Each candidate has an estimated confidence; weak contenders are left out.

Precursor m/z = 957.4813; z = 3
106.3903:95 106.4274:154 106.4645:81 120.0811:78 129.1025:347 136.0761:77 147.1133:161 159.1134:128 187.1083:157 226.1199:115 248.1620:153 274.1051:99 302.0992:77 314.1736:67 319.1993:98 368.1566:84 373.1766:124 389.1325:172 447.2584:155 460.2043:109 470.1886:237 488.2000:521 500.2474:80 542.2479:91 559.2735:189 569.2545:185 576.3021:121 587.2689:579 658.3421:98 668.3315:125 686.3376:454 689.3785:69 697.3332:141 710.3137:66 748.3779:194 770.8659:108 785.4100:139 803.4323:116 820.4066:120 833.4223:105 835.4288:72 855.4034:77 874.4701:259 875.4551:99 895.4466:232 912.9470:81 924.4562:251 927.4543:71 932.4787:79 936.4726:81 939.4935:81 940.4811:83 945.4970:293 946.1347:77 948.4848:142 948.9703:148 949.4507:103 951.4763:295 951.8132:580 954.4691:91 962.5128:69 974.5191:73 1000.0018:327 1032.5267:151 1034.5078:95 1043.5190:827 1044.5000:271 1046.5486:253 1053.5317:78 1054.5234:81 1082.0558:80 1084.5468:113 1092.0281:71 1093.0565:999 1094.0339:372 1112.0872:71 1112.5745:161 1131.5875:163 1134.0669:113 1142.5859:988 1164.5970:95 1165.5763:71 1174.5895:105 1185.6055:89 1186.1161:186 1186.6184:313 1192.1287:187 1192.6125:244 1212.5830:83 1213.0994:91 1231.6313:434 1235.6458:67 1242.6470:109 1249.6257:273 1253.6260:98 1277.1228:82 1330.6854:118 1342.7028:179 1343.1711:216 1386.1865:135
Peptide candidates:
1) VSGEDVVVSGANKEFVGQTAANIEQATK with a sodium ion in place of a proton (+21.982 Da); the site is not settled: 0.90
From protein: Large ribosomal subunit protein uL6 (rpl6, Q6LXD7)
Protein positions: 132-159
Protein's organism: Methanococcus maripaludis
Neutral mass: 2869.422 Da
Fragment annotation:
* 147.1133 = y1
* 248.1620 = y2
* 319.1993 = y3
* 447.2584 = y4
* 576.3021 = y5
* 689.3785 = y6
* 803.4323 = y7
* 874.4701 = y8
* 945.4970 = y9
* 1046.5486 = y10
* 1231.6313 = y12
* 1330.6854 = y13
* 1000.0018 = y19(2+)
* 1043.5190 = y20(2+)
* 1093.0565 = y21(2+)
* 1142.5859 = y22(2+)
* 1192.1287 = y23(2+)
* 1249.6257 = y24(2+)
* 895.4466 = y26(3+)
* 1386.1865 = y27(2+)
* 924.4562 = y27(3+)
* 187.1083 = b2
* 373.1766 = b4
* 488.2000 = b5
* 587.2689 = b6
* 686.3376 = b7
* 785.4100 = b8
* 1242.6470 = b13
* 697.3332 = b14(2+)
* 770.8659 = b15(2+)
* 820.4066 = b16(2+)
* 912.9470 = b18(2+)
* 1034.5078 = b21(2+)
* 1212.5830 = b24(2+)
* 129.1025 = y1-H2O
* 559.2735 = y5-NH3
* 927.4543 = y17-NH3(2+)
* 1084.5468 = y21-NH3(2+)
* 1134.0669 = y22-NH3(2+)
* 226.1199 = b3-H2O
* 470.1886 = b5-H2O
* 569.2545 = b6-H2O
* 668.3315 = b7-H2O
* 954.4691 = b19-H2O(2+)
* 159.1134 = a2
* 460.2043 = a5
* 658.3421 = a7
* 951.4763 = parent-H2O(3+)
* 951.8132 = parent-NH3(3+)
* 274.1051 = internal-SGE
* 302.0992 = internal-GED
* 314.1736 = internal-DVV
* 389.1325 = internal-SGED
* 120.0811 = imm F

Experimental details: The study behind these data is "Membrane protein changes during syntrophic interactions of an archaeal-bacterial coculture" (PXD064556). Species in the dataset: Nitratidesulfovibrio vulgaris str. Hildenborough and Methanococcus maripaludis S2. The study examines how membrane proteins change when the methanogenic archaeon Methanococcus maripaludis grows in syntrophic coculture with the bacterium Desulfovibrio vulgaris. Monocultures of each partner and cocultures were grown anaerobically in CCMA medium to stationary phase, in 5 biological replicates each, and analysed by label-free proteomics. The sample: treatment: monoculture; material: whole cells; medium: CCMA medium, anaerobic, 37 °C; time: stationary phase. The proteins underwent trypsin digestion. Instrument = Orbitrap Exploris 480; fragmentation = HCD.